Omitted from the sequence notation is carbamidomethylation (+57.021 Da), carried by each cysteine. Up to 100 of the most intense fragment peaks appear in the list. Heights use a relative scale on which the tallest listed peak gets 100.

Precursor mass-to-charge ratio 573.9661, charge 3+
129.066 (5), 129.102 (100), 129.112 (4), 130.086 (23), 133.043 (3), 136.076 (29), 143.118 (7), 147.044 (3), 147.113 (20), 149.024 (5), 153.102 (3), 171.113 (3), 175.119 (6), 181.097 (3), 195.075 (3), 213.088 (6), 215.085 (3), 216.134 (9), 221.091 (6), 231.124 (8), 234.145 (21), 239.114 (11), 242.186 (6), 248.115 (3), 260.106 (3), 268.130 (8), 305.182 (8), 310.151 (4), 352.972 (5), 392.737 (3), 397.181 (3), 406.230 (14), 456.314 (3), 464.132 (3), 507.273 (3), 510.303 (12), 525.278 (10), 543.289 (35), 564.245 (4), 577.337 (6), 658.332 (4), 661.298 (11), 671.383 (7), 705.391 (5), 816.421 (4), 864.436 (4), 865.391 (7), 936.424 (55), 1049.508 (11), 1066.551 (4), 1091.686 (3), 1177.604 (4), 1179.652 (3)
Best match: AGMIREYDIKHTASK (prob. 99%)
Mods: none; Molecular formula: C74H122N22O23S; Theoretical neutral mass: 1718.8774 Da; Precursor error: -0.5 ppm; Intensity explained: 74%; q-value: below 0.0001; Protein: Translation initiation factor IF-2, chloroplastic (LtaPh_2211900, A0A640KHR1); Protein positions: 229-243; Species: Leishmania tarentolae; Precursor neutral mass: 1718.876 Da; Residues the ladder does not order: A1-G2, I4-E6, Y7-D8
Fragment ions:
129.066: b2
129.102: y1-H2O
129.112: imm R
130.086: y1-NH3
136.076: imm Y
147.113: y1
216.134: y2-H2O
234.145: y2
239.114: HT internal
242.186: IK internal
260.106: b3
305.182: y3
310.151: HTA internal
392.737: y7^2+
397.181: HTAS internal
406.230: y4
525.278: y5-H2O
543.289: y5
564.245: REYD internal
658.332: b6
671.383: y6
816.421: y14-NH3^2+
936.424: b8
1049.508: b9
1177.604: b10

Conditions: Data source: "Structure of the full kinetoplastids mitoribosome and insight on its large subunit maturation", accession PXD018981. Species in the dataset: Leishmania tarentolae and Trypanosoma cruzi cruzi. Enzymatic digestion was performed using trypsin. How were the spectra acquired? On Q Exactive, using HCD.